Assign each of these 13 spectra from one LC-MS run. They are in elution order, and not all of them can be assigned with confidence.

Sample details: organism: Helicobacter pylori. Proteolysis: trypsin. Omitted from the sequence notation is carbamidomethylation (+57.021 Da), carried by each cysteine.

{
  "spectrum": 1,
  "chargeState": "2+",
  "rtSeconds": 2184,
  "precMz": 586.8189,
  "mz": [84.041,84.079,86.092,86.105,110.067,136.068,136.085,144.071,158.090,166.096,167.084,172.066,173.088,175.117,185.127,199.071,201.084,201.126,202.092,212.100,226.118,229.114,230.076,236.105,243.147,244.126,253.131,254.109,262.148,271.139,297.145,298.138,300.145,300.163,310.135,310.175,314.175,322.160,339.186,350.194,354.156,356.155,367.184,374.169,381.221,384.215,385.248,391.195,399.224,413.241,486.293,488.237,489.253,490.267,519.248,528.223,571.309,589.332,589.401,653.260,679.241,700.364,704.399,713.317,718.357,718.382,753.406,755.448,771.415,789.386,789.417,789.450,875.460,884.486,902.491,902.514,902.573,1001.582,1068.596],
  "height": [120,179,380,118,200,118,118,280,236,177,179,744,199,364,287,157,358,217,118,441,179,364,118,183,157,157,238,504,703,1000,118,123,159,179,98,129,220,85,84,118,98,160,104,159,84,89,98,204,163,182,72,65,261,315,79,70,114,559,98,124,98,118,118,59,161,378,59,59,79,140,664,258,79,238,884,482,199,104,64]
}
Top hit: NGVLAEVVESR
Confidence in the match: secure
Runners-up: nothing close
Calculated monoisotopic mass: 1171.6197 Da; Observed mass: 1171.623 Da; Stretches of unproven order: N1-G2
Explained peaks: 175.117 [y1], 262.148 [y2], 391.195 [y3], 490.267 [y4], 589.332 [y5], 718.382 [y6], 789.417 [y7], 902.491 [y8], 1001.582 [y9], 172.066 [b2], 271.139 [b3], 384.215 [b4], 158.090 [y1-NH3], 374.169 [y3-NH3], 571.309 [y5-H2O], 700.364 [y6-H2O], 771.415 [y7-H2O], 884.486 [y8-H2O], 253.131 [b3-H2O], 254.109 [b3-NH3], 367.184 [b4-NH3], 144.071 [a2], 243.147 [a3], 185.127 [internal LA], 201.084 [internal AE], 201.126 [internal EV-CO], 229.114 [internal EV], 314.175 [internal LAE], 399.224 [internal AEVV], 413.241 [internal VLAE]

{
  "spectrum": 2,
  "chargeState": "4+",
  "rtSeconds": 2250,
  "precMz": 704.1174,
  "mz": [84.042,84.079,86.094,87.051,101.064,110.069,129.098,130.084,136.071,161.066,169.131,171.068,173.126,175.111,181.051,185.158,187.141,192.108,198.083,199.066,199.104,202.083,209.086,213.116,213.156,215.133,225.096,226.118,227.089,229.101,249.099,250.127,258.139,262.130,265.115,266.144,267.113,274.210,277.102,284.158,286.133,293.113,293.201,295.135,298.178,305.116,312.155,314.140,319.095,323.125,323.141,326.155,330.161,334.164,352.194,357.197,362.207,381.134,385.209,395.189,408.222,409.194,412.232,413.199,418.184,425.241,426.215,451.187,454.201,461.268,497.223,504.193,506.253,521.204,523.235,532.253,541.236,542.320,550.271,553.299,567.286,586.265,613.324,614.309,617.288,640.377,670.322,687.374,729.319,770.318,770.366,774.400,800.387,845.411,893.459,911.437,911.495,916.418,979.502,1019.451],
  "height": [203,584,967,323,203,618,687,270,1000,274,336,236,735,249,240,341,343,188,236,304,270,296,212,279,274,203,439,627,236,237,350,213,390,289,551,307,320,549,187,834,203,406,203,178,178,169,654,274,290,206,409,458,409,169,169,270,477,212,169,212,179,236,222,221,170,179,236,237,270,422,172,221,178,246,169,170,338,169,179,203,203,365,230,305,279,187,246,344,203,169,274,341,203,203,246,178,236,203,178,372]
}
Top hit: YENNKPVSIDTIVISTQHSPEVSQK
Confidence in the match: probable
Runners-up: nothing close
Calculated monoisotopic mass: 2812.4243 Da; Protein match: S-adenosylmethionine synthase (metK, P56460); Observed mass: 2812.440 Da; Stretches of unproven order: Y1-E2, K5-V7, S8-I14, S15-Q17, P20-E21, S23-K25
Explained peaks: 362.207 [y3], 461.268 [y4], 687.374 [y6], 774.400 [y7], 911.437 [y8], 614.309 [y11^2], 293.113 [b2], 521.204 [b4], 845.411 [b7], 130.084 [y1-NH3], 258.139 [y2-NH3], 670.322 [y6-NH3], 893.459 [y8-H2O], 729.319 [b6-NH3], 136.071 [a1], 265.115 [a2], 284.158 [internal PVS], 312.155 [internal IDT-H2O], 314.140 [internal SPE], 330.161 [internal IDT], 413.199 [internal SPEV], 451.187 [internal HSPE], 454.201 [internal STQH], 613.324 [internal PVSIDT], 84.042 [imm(E-H2O)], 84.079 [imm(K-NH3)], 86.094 [imm(L/I)], 110.069 [imm(H)]

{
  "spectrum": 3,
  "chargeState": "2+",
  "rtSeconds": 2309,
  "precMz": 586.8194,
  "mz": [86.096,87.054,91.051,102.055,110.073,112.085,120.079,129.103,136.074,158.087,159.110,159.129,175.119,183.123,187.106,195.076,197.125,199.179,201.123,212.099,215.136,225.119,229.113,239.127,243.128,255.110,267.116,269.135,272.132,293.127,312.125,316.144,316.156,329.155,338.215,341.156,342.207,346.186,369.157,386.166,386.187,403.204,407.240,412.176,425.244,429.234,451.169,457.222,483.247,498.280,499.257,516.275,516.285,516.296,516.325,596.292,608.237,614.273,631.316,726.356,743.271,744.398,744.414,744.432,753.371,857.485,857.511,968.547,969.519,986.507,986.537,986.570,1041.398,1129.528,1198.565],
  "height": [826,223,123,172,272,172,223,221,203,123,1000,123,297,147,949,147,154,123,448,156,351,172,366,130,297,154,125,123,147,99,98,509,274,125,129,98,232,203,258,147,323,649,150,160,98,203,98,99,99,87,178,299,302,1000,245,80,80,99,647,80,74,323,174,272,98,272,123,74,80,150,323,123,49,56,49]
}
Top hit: SVELIDIGGNR
Confidence in the match: secure
Runners-up: nothing close
Calculated monoisotopic mass: 1171.6197 Da; Protein match: Urease subunit alpha (ureA, P14916); Observed mass: 1171.624 Da; Stretches of unproven order: S1-V2, G9-N10
Explained peaks: 175.119 [y1], 346.186 [y3], 403.204 [y4], 516.285 [y5], 631.316 [y6], 744.398 [y7], 857.485 [y8], 986.537 [y9], 187.106 [b2], 316.156 [b3], 429.234 [b4], 272.132 [y2-NH3], 329.155 [y3-NH3], 499.257 [y5-NH3], 159.110 [a2], 342.207 [internal VEL], 86.096 [imm(L/I)], 87.054 [imm(N)], 102.055 [imm(E)], 112.085 [imm(R-NH3)]

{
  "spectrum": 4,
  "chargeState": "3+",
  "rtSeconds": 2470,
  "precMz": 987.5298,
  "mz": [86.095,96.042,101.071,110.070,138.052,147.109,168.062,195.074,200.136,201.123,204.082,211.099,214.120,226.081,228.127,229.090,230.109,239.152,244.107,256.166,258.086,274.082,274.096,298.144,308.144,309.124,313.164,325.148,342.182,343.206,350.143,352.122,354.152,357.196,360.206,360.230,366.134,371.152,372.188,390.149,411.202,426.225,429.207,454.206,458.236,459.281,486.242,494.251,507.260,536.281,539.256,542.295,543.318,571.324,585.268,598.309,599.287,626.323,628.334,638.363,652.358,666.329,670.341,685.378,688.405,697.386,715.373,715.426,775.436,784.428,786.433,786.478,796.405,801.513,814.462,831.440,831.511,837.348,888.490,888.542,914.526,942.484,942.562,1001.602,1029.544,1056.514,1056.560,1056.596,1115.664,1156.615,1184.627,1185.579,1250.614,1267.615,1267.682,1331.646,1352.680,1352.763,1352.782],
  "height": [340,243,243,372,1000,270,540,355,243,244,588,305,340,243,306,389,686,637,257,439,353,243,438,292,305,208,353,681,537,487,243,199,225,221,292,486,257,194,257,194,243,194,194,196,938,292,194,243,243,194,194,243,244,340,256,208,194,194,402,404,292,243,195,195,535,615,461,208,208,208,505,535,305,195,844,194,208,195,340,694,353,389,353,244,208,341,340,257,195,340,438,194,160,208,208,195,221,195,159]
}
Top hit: VRSDLGSVQNQM(ox)ISTVNNISITQVNVK
Confidence in the match: secure
Runners-up: nothing close
Calculated monoisotopic mass: 2959.5397 Da; Protein match: Flagellin A (flaA, P0A0S1); Observed mass: 2959.568 Da; Stretches of unproven order: V1-S3, I13-S14, T15-N17, T22-Q23, N25-V26
Explained peaks: 147.109 [y1], 360.230 [y3], 459.281 [y4], 688.405 [y6], 801.513 [y7], 888.490 [y8], 1001.602 [y9], 1115.664 [y10], 715.426 [y13^2], 343.206 [b3], 458.236 [b4], 571.324 [b5], 628.334 [b6], 715.373 [b7], 814.462 [b8], 942.484 [b9], 1056.560 [b10], 1184.627 [b11], 1331.646 [b12], 666.329 [b12^2], 784.428 [y7-NH3], 239.152 [b2-NH3], 697.386 [b7-H2O], 796.405 [b8-H2O], 1156.615 [a11], 342.182 [internal VQN], 372.188 [internal GSVQ], 390.149 [internal NQM(ox)], 429.207 [internal SVQN], 86.095 [imm(L/I)], 101.071 [imm(Q)]

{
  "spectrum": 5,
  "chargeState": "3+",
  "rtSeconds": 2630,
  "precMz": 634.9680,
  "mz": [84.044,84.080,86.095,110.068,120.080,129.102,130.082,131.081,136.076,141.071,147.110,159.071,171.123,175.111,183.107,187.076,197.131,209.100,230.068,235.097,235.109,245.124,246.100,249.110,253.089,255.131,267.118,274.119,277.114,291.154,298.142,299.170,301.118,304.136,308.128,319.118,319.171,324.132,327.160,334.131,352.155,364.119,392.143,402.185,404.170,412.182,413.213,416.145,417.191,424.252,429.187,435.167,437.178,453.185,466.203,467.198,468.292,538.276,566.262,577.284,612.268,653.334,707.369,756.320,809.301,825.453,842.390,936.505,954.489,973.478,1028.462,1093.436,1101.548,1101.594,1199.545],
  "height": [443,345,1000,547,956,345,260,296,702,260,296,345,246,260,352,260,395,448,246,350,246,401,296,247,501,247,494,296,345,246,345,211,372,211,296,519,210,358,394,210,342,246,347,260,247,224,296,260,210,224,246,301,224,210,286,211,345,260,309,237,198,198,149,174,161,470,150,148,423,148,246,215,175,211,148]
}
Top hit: DANDLSADFELEDHAIK
Confidence in the match: secure
Runners-up: nothing close
Calculated monoisotopic mass: 1901.8643 Da; Protein match: Ribosome maturation factor RimP (rimP, O25687); Observed mass: 1901.882 Da; Stretches of unproven order: D1-A2, L5-D8, L11-D13, H14-I16
Explained peaks: 147.110 [y1], 468.292 [y4], 825.453 [y7], 413.213 [y7^2], 954.489 [y8], 1101.548 [y9], 187.076 [b2], 301.118 [b3], 416.145 [b4], 129.102 [y1-H2O], 130.082 [y1-NH3], 936.505 [y8-H2O], 1199.545 [y10-NH3], 159.071 [a2], 324.132 [internal DHA], 392.143 [internal DFE], 84.044 [imm(E-H2O)], 84.080 [imm(K-NH3)], 86.095 [imm(L/I)], 120.080 [imm(F)]

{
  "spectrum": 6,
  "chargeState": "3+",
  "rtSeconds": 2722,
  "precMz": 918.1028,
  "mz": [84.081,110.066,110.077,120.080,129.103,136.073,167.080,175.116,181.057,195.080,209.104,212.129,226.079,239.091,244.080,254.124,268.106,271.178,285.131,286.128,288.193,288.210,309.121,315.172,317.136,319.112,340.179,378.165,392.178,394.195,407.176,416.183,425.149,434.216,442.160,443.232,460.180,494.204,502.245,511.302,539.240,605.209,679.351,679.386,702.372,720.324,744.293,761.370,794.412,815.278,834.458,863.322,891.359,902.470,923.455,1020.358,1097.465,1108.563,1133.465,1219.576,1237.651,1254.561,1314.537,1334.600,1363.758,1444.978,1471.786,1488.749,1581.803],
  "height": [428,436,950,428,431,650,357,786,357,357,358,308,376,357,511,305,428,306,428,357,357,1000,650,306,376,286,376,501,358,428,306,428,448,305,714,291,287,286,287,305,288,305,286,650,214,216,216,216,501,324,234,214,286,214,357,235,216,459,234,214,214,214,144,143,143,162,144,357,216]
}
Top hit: ESQDYMHFLLHNEGKEDVYEIR
Confidence in the match: probable
Runners-up: nothing close
Calculated monoisotopic mass: 2751.2599 Da; Protein match: Fumarate reductase flavoprotein subunit (frdA, O06913); Observed mass: 2751.287 Da; Stretches of unproven order: E1-D4, Y5-H7, F8-L10, H11-N12, G14-K15, V18-E20
Explained peaks: 175.116 [y1], 288.210 [y2], 679.386 [y5], 794.412 [y6], 923.455 [y7], 1108.563 [y9], 1237.651 [y10], 1488.749 [y12], 460.180 [b4], 891.359 [b7], 271.178 [y2-NH3], 1219.576 [y10-H2O], 1334.600 [y11-NH3], 442.160 [b4-H2O], 605.209 [b5-H2O], 1020.358 [b8-H2O], 1133.465 [b9-H2O], 317.136 [a3], 315.172 [internal EGK], 416.183 [internal MHF], 494.204 [internal SQDY], 84.081 [imm(K-NH3)], 120.080 [imm(F)], 136.073 [imm(Y)]

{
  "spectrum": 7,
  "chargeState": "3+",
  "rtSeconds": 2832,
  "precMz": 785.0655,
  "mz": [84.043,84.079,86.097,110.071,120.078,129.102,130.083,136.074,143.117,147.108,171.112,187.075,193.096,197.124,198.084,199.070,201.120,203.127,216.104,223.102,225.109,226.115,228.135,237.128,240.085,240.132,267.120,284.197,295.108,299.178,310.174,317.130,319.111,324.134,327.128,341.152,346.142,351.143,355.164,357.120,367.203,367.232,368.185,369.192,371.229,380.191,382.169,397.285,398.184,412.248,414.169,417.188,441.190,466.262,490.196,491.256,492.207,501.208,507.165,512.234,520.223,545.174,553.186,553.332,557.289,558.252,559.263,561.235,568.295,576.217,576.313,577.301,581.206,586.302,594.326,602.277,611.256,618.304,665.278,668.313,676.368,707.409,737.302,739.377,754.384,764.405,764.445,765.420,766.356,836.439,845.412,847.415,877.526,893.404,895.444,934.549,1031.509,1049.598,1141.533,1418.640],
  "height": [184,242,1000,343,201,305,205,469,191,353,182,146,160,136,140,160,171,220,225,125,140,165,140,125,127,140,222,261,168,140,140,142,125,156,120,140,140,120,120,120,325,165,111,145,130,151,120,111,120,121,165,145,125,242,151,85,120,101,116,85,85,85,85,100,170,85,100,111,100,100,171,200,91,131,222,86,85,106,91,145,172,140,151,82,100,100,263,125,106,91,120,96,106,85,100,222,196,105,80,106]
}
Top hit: MGIISSQTNNGAMNGIGIQVGYK
Confidence in the match: probable
Runners-up: nothing close
Calculated monoisotopic mass: 2352.1566 Da; Observed mass: 2352.175 Da; Stretches of unproven order: M1-N14
Explained peaks: 147.108 [y1], 310.174 [y2], 367.203 [y3], 466.262 [y4], 594.326 [y5], 707.409 [y6], 764.445 [y7], 877.526 [y8], 934.549 [y9], 129.102 [y1-H2O], 130.083 [y1-NH3], 577.301 [y5-NH3], 228.135 [internal GIG], 284.197 [internal GII], 299.178 [internal GIQ], 317.130 [internal AMN], 371.229 [internal GIIS], 84.043 [imm(Q-NH3)], 84.079 [imm(K-NH3)], 86.097 [imm(L/I)], 136.074 [imm(Y)]

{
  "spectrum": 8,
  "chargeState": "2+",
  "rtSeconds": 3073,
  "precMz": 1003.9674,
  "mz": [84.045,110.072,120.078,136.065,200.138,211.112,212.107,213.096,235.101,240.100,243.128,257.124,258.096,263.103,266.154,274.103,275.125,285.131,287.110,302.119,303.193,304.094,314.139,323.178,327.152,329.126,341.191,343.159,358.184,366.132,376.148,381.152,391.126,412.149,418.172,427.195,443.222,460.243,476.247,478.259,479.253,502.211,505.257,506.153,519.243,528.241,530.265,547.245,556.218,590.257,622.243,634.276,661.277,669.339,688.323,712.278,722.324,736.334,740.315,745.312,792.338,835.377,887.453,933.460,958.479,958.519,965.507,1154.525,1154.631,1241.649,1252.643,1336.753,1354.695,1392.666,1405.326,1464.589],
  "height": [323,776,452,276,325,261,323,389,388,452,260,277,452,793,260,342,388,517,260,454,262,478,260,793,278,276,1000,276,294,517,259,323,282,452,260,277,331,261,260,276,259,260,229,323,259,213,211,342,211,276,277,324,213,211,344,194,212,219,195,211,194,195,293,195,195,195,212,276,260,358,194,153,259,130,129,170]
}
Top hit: DSMGDFLSPVAFDFHHGK
Confidence in the match: probable
Runners-up: nothing close
Calculated monoisotopic mass: 2005.8992 Da; Protein match: Superoxide dismutase [Fe] (sodB, P43312); Observed mass: 2005.920 Da; Stretches of unproven order: D1-G4, S8-V10, A11-F14, H16-K18
Explained peaks: 341.191 [y3], 478.259 [y4], 958.479 [y8], 1241.649 [y11], 1354.695 [y12], 391.126 [b4], 506.153 [b5], 460.243 [y4-H2O], 722.324 [y6-H2O], 669.339 [y12-NH3^2], 110.072 [imm(H)], 120.078 [imm(F)]

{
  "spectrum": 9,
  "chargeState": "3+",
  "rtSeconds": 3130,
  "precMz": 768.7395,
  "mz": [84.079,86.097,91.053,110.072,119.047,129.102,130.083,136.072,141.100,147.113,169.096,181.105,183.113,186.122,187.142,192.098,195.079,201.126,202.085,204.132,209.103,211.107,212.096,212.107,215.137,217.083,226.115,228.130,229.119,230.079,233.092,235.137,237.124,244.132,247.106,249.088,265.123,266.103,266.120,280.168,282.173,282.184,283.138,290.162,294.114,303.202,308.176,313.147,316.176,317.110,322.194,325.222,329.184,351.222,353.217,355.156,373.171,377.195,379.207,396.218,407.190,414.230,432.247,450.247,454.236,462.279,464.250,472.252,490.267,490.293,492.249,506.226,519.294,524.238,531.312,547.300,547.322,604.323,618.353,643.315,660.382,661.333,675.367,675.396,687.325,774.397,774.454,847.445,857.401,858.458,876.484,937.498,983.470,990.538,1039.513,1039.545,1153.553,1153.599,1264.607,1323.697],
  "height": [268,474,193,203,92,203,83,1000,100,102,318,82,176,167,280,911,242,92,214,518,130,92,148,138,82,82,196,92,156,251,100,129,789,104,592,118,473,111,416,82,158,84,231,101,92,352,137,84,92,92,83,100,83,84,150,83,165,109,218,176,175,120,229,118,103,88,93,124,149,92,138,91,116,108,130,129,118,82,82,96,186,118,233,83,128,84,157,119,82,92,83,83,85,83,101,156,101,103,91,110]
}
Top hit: YTINPAIAHGISEYVGSVEVGK
Confidence in the match: secure
Runners-up: nothing close
Calculated monoisotopic mass: 2303.1798 Da; Protein match: Urease subunit beta (ureB, P69996); Observed mass: 2303.197 Da; Stretches of unproven order: Y1-T2, I3-N4, A6-H9, G10-I11, S12-E13
Explained peaks: 147.113 [y1], 204.132 [y2], 303.202 [y3], 432.247 [y4], 531.312 [y5], 618.353 [y6], 675.367 [y7], 774.454 [y8], 937.498 [y9], 1153.553 [y11], 1323.697 [y13], 858.458 [y17^2], 265.123 [b2], 492.249 [b4], 129.102 [y1-H2O], 130.083 [y1-NH3], 186.122 [y2-H2O], 414.230 [y4-H2O], 329.184 [y7-H2O^2], 379.207 [y8-NH3^2], 247.106 [b2-H2O], 643.315 [b6-NH3], 136.072 [a1], 237.124 [a2], 464.250 [a4], 226.115 [internal VGS-H2O], 244.132 [internal VGS], 282.184 [internal PAI], 283.138 [internal NPA], 308.176 [internal HGI], 322.194 [internal IAH], 353.217 [internal PAIA], 373.171 [internal GSVE], 407.190 [internal YVGS], 547.300 [internal PAIAHG], 84.079 [imm(K-NH3)], 86.097 [imm(L/I)], 110.072 [imm(H)]

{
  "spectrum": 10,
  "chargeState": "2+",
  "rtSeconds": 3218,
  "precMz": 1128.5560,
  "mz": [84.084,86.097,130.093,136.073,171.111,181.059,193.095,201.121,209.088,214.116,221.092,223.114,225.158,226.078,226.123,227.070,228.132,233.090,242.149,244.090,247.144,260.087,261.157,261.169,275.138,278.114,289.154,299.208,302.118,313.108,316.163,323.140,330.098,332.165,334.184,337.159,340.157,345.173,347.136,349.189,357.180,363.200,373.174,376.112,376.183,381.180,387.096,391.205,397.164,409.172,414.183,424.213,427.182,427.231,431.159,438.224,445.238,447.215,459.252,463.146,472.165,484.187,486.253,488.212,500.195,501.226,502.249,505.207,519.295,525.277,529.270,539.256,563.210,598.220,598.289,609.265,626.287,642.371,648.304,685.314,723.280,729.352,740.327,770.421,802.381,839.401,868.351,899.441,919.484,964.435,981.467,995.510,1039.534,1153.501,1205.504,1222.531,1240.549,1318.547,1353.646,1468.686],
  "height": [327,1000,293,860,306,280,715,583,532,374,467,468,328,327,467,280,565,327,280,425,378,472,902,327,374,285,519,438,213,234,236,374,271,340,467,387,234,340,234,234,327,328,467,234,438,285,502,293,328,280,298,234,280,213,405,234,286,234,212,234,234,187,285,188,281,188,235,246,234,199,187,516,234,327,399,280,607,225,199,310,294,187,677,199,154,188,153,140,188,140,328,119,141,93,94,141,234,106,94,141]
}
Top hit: GYLGVGLQDLSGDLQNSYDNK
Confidence in the match: secure
Runners-up: nothing close
Calculated monoisotopic mass: 2255.0706 Da; Observed mass: 2255.097 Da; Stretches of unproven order: G1-Y2, V5-Q8, G12-D13, N20-K21
Explained peaks: 261.157 [y2], 376.183 [y3], 539.256 [y4], 626.287 [y5], 740.327 [y6], 868.351 [y7], 981.467 [y8], 1153.501 [y10], 1240.549 [y11], 1353.646 [y12], 1468.686 [y13], 221.092 [b2], 334.184 [b3], 391.205 [b4], 609.265 [y5-NH3], 723.280 [y6-NH3], 964.435 [y8-NH3], 1222.531 [y11-H2O], 316.163 [b3-H2O], 373.174 [b4-H2O], 529.270 [b6-H2O], 642.371 [b7-H2O], 770.421 [b8-H2O], 193.095 [a2], 363.200 [a4], 214.116 [internal GVG], 260.087 [internal SGD], 357.180 [internal LQD], 84.084 [imm(K-NH3)], 86.097 [imm(L/I)], 136.073 [imm(Y)]

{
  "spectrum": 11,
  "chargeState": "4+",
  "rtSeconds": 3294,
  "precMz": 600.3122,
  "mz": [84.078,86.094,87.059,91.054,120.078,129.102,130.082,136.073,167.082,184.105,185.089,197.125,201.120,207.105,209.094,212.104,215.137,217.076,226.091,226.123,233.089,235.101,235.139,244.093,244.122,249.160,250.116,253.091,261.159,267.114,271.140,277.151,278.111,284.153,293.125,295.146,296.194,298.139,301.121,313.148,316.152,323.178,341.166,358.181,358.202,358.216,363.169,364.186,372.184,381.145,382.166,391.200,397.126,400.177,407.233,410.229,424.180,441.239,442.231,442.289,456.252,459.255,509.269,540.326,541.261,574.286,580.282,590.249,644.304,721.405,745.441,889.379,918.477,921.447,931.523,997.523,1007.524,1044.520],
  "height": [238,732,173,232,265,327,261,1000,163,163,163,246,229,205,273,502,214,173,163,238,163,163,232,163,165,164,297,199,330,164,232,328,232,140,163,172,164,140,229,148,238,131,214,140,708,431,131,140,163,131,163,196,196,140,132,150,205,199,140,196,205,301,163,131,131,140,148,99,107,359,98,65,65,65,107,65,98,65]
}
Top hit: GSSEVLTTLNEGVNYLYVTPNK
Confidence in the match: uncertain
Runners-up: nothing close
Observed mass: 2397.220 Da
Explained peaks: 261.159 [y2], 358.202 [y3], 459.255 [y4], 721.405 [y6], 997.523 [y8], 129.102 [y1-H2O], 130.082 [y1-NH3], 244.122 [y2-NH3], 441.239 [y4-H2O], 442.231 [y4-NH3], 540.326 [y5-H2O], 271.140 [internal GVN], 298.139 [internal SEV-H2O], 313.148 [internal TPN], 316.152 [internal SEV], 364.186 [internal YVT], 391.200 [internal NYL], 400.177 [internal NEGV], 84.078 [imm(K-NH3)], 86.094 [imm(L/I)]

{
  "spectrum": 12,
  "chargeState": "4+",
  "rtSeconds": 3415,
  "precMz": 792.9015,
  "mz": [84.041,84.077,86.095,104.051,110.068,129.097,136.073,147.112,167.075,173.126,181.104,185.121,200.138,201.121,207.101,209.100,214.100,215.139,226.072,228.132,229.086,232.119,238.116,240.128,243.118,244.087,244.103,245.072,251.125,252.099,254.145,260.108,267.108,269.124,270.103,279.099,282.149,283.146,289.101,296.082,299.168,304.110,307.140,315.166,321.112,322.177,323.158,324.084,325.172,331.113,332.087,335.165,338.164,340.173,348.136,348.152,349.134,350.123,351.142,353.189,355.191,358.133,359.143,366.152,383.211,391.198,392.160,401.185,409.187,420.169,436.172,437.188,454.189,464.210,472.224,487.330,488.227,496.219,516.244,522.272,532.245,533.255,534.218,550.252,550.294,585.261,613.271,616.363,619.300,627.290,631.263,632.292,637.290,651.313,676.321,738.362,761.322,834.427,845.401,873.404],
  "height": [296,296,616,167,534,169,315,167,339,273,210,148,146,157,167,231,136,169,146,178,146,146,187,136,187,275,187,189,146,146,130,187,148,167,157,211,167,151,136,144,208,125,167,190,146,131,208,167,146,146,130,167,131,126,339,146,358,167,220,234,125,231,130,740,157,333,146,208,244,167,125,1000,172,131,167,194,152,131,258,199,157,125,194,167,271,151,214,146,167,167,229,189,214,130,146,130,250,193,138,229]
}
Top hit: NNHAISLTPPSAYDEIGQMQASINENILK
Confidence in the match: probable
Runners-up: nothing close
Calculated monoisotopic mass: 3167.5557 Da; Observed mass: 3167.577 Da; Stretches of unproven order: L7-N24, N26-L28
Explained peaks: 147.112 [y1], 487.330 [y4], 616.363 [y5], 229.086 [b2], 366.152 [b3], 437.188 [b4], 550.294 [b5], 637.290 [b6], 348.136 [b3-H2O], 349.134 [b3-NH3], 420.169 [b4-NH3], 532.245 [b5-H2O], 533.255 [b5-NH3], 619.300 [b6-H2O], 834.427 [b8-NH3], 338.164 [a3], 409.187 [a4], 522.272 [a5], 299.168 [internal IGQ], 315.166 [internal SIN], 358.133 [internal NEN], 516.244 [internal PPSAY], 534.218 [internal PSAYD], 631.263 [internal PPSAYD], 84.041 [imm(E-H2O)], 84.077 [imm(K-NH3)], 86.095 [imm(L/I)], 104.051 [imm(M)], 110.068 [imm(H)]

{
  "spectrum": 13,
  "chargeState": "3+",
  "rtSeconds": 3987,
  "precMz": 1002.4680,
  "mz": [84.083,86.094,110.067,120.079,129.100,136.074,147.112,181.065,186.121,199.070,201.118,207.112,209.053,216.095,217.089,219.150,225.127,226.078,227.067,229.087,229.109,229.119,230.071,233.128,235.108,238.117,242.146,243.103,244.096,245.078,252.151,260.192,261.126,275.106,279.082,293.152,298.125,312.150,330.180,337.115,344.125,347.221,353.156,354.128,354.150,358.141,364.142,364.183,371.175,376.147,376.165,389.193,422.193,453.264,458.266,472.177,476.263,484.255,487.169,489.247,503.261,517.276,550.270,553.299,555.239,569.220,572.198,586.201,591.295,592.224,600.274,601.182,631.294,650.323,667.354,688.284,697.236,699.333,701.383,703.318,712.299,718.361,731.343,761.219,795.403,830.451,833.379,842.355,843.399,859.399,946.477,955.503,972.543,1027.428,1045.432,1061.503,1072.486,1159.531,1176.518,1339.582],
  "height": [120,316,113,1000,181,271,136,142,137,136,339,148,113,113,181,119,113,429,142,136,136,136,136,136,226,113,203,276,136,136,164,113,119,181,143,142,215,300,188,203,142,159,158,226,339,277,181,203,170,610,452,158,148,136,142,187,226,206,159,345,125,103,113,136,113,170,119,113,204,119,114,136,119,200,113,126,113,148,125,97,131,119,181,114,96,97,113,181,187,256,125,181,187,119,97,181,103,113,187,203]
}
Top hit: DLMQQNQIFSFVSQYDNNNQDESLK
Confidence in the match: probable
Runners-up: nothing close
Calculated monoisotopic mass: 3004.3509 Da; Protein match: Periplasmic protein (AA973_02770, A0A1A9HAL1); Observed mass: 3004.382 Da; Stretches of unproven order: D1-L2, M3-Q14, N19-Q20
Explained peaks: 147.112 [y1], 260.192 [y2], 347.221 [y3], 476.263 [y4], 591.295 [y5], 833.379 [y7], 1061.503 [y9], 1176.518 [y10], 1339.582 [y11], 229.119 [b2], 129.100 [y1-H2O], 458.266 [y4-H2O], 1159.531 [y10-NH3], 712.299 [b6-H2O], 201.118 [a2], 472.177 [internal NNQD], 484.255 [internal QNQI], 487.169 [internal NQDE], 503.261 [internal NQIF], 84.083 [imm(K-NH3)], 86.094 [imm(L/I)], 120.079 [imm(F)], 136.074 [imm(Y)]